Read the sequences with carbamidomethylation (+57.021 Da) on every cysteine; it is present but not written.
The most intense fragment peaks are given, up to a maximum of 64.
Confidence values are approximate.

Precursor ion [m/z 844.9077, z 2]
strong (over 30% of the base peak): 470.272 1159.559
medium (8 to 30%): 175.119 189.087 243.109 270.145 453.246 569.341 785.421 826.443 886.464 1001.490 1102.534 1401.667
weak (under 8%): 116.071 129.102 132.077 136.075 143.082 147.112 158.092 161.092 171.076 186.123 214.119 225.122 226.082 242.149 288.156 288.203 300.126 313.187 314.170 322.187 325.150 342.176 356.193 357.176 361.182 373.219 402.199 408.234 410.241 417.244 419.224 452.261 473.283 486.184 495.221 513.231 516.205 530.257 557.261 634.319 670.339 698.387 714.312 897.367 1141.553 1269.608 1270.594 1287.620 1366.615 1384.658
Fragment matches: 158.092 [y1-NH3+], 161.092 [a2+], 171.076 [b2-H2O+], 175.119 [y1+], 186.123 [internal-VN-CO], 189.087 [b2+], 214.119 [internal-VN], 243.109 [internal-NQ], 270.145 [b3-H2O+], 288.156 [b3+], 342.176 [internal-VNQ], 356.193 [y3-NH3+], 373.219 [y3+], 402.199 [b4+], 452.261 [y4-H2O+], 453.246 [y4-NH3+], 470.272 [y4+], 513.231 [b5-NH3+], 530.257 [b5+], 569.341 [y5+], 698.387 [y6+], 785.421 [y7+], 886.464 [y8+], 1001.490 [y9+], 1102.534 [y10+], 1141.553 [y11-H2O+], 1159.559 [y11+], 1269.608 [y12-H2O+], 1270.594 [y12-NH3+], 1287.620 [y12+], 1401.667 [y13+]
Putative IDs:
* STVNQGTDTSEVPPTR | very high
PTMs: none | Molecular formula: C68H113N21O29 | Error: -0.3 ppm | Bonds covered: 13 of 15 | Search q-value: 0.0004 | Observed mass: 1687.801 Da | Order taken from the database: S1-T2, P14-T15

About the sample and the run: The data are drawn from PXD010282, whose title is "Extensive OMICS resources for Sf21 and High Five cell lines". Organisms in this study: Spodoptera frugiperda and Trichoplusia ni. Sample details: strain: Sf21; material: cells; extract: tryptic peptides, high pH reversed-phase prefractionated; method: MaxQuant Andromeda peak list, HCD FTMS. The peptides come from proteins digested with trypsin. These are deconvoluted peaks, so an ion of higher charge, the precursor included, can appear at its 1+ m/z.